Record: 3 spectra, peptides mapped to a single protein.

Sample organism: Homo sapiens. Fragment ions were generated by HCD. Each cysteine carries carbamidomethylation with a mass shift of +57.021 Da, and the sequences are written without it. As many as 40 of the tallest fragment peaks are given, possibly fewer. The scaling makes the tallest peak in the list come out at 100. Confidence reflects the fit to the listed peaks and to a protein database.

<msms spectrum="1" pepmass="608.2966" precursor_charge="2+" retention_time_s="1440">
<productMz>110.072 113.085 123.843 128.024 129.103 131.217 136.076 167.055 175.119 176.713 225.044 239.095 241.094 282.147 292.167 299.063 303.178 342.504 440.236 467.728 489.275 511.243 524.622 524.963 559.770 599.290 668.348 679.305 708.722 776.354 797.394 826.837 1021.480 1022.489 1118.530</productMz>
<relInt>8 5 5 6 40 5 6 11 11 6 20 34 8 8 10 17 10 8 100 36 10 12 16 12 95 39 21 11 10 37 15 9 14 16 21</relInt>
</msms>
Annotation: y1 (175.119), y2 (303.178), y3 (440.236), y5 (668.348), y6 (797.394), y7^2+ (467.728), y8 (1021.480), y8^2+ (511.243), y9 (1118.530), y9^2+ (559.770), b3 (282.147), b7 (776.354), precursor-18^2+ (599.290), int PSHELD (679.305), imm(H) (110.072), y8 13C (1022.489)
Candidates: {"PPSHELDHQR": 0.99}

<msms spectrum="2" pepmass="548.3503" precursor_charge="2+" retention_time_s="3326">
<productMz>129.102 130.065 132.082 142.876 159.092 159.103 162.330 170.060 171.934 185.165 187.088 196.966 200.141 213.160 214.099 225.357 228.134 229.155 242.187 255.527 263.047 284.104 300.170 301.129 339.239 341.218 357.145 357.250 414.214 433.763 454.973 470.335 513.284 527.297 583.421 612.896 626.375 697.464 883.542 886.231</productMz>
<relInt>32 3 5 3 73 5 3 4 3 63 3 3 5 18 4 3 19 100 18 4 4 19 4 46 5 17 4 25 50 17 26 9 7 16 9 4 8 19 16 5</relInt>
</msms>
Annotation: y2 (229.155), y3 (357.250), y4 (470.335), y5 (583.421), y6 (697.464), y7 (883.542), b2 (213.160), b4 (513.284), b5 (626.375), y3-18 (339.239), y7-17^2+ (433.763), a2 (185.165), int NI-28 (200.141), int NI (228.134), int LK (242.187), int LW (300.170), int WN (301.129), int NIL (341.218), int LWN (414.214), int LWNI (527.297), imm(W) (159.092)
Candidates: {"VLWNILKPL": 0.99}

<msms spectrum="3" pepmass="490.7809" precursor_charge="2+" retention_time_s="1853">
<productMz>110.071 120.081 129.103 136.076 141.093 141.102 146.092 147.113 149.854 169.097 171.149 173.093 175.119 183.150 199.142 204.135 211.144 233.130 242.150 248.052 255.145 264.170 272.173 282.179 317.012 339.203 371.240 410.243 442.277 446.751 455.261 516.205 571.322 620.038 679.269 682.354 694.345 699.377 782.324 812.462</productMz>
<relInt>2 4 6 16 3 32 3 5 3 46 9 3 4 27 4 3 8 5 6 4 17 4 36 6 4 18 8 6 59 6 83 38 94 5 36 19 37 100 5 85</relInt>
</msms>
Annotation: y1 (175.119), y2 (272.173), y3 (371.240), y4 (442.277), y5 (571.322), y6 (699.377), y7 (812.462), y8^2+ (455.261), b2 (169.097), b3 (282.179), b4 (410.243), y2-17 (255.145), y6-17 (682.354), y8-17^2+ (446.751), b3-18 (264.170), a2 (141.102), int PL-28 (183.150), int PL (211.144), int LQ (242.150), int PLQ (339.203)
Candidates: {"APLQEAVPR": 0.99}

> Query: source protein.
Rho GTPase-activating protein 8 (ARHGAP8, P85298).

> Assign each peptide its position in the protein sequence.
PPSHELDHQR (44-53), VLWNILKPL (150-158), APLQEAVPR (433-441).

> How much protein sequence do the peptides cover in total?
6% coverage, from 28 of 464 residues.